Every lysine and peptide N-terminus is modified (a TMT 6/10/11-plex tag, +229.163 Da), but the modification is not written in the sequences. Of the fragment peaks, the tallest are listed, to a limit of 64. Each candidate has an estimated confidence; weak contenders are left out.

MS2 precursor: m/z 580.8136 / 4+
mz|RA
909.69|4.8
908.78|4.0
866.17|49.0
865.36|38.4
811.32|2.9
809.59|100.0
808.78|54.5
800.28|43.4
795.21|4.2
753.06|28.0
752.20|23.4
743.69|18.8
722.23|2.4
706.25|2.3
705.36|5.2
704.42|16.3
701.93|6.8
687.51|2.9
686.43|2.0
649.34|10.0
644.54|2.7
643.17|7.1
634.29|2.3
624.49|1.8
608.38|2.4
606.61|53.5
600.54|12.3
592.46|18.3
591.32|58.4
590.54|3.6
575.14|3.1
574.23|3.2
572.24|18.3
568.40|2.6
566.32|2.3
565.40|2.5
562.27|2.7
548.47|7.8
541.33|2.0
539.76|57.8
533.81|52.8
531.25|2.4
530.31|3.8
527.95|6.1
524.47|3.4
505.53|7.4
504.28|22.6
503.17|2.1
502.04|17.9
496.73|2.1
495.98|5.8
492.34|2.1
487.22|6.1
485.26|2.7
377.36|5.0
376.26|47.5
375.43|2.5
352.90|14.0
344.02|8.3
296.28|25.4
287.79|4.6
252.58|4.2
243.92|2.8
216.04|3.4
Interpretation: VYDDAHNMLNTLISQK
Certainty: firm
Chemical formula: C96[13C]8H168N24[15N]2O31S | Precursor mass error: -2.0 ppm | Intensity explained: 51% | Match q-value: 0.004 | Protein match: Methionine synthase (MTR, Q99707) | Measured neutral mass: 2319.225 Da | Residues the ladder does not order: V1-Y2, A5-N10
Fragment ions: 296.28 y3^2 | 352.90 y4^2 | 376.26 y1 | 377.36 y1 isotope | 492.34 b2 | 504.28 y2 | 533.81 y12^3 | 572.24 y13^3 | 591.32 y3 | 592.46 y3 isotope | 686.43 y4-H2O | 701.93 b10^2 | 704.42 y4 | 705.36 y4 isotope | 722.23 b4 | 743.69 b11-H2O^2 or b11-NH3^2 | 752.20 b11^2 | 800.28 y12^2 | 808.78 b12^2 | 865.36 b13^2

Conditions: Sample species: Homo sapiens. The sample: material: nuclear lysate; extract: streptavidin enrichment of biotin-tagged chromatin proteins. Enzyme: trypsin. The fragmentation method was CID, and the measurements were made on LTQ Orbitrap. Fragment masses are of low resolution, good to about 0.5 m/z.